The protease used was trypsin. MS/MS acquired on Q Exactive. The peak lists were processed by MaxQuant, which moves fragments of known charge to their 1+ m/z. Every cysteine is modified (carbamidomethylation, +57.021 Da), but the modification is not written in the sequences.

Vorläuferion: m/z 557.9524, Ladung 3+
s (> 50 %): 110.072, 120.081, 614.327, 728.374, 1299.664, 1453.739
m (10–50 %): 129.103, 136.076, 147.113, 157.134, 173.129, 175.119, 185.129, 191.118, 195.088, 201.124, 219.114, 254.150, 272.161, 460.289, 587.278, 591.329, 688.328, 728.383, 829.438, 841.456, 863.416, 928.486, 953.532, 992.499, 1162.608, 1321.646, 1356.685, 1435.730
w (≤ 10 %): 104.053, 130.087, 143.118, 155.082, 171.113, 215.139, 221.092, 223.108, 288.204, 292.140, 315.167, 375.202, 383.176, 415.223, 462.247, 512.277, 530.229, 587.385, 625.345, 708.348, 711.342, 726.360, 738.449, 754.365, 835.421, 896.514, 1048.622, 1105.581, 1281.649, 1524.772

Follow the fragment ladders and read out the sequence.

The precursor at m/z 557.9524, charge 3+, has a neutral mass of 1670.835 Da.

Here is the y series, read from the C-terminus and starting from water plus a proton (19.018):
y1 175.119: +156.101 = R
y2 288.204: +113.085 = L/I
y4 460.289: +172.085 = a gap that may be A + T (this step gives no order)
y5 591.329: +131.040 = M
y6 728.383: +137.054 = H
y7 829.438: +101.055 = T
y8 992.499: +163.061 = Y
y9 1105.581: +113.082 = L/I
y10 1162.608: +57.027 = G
y11 1299.664: +137.056 = H
y12 1356.685: +57.021 = G
y13 1453.739: +97.054 = P
y14 1524.772: +71.033 = A
From the end of the y ladder to the whole peptide (MH+): 147.07 = F

Partial sequence: FAPGHGLYTHM[172.085 Da]LR. L = Leu or Ile.

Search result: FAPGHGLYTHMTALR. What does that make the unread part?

TA accounts for the 172.085 gap (calc. 172.085).
Its calculated mass is 1670.835 Da, and the precursor gives 1670.835.

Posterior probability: 99%
Assigned peaks: 175.119: y(1), 288.204: y(2), 460.289: y(4), 591.329: y(5), 728.383: y(6), 829.438: y(7), 415.223: y(7)++, 992.499: y(8), 1105.581: y(9), 1162.608: y(10), 1299.664: y(11), 1356.685: y(12), 1453.739: y(13), 1524.772: y(14), 219.114: b(2), 1281.649: y(11)-H2O, 1435.730: y(13)-H2O, 191.118: a(2), 143.118: int(GL-CO), 155.082: int(PG), 157.134: int(AL-CO), 171.113: int(GL), 185.129: int(AL), 195.088: int(GH), 292.140: int(PGH), 462.247: int(PGHGL), 104.053: immonium M, 110.072: immonium H, 120.081: immonium F, 136.076: immonium Y